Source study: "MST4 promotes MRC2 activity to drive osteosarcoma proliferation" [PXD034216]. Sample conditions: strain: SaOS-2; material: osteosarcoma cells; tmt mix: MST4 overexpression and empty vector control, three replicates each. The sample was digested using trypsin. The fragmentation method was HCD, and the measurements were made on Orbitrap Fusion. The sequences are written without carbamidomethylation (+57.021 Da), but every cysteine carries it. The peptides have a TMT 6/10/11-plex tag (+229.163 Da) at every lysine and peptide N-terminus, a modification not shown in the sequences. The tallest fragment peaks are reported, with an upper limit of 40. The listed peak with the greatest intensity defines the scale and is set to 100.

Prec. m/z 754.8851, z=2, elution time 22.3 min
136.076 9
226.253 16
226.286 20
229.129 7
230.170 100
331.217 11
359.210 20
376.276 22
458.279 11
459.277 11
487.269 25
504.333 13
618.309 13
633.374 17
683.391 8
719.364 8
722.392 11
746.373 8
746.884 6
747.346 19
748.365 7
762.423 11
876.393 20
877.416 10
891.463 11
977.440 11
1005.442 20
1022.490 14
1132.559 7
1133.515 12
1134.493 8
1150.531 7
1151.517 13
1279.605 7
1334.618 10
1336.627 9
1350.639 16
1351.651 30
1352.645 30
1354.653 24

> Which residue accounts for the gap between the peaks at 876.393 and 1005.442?
Gap of 129.049 observed, consistent with residue mass 129.043 for glutamate (E).

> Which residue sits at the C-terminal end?
K (lysine).

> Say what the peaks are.
- y1, 376.28
- y2, 504.33
- y3, 633.37
- y4, 762.42
- y5, 891.46
- y6, 1022.49
- b1, 359.21
- b2, 487.27
- b3, 618.31
- b4, 747.35
- b5, 876.39
- b6, 1005.44
- b7, 1133.52
- y7-H2O, 1132.56
- a1, 331.22
- a2, 459.28
- a6, 977.44
- p-NH3^2, 746.37
- cleaved tag, 230.17

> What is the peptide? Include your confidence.
EQMEEEQK (0.99)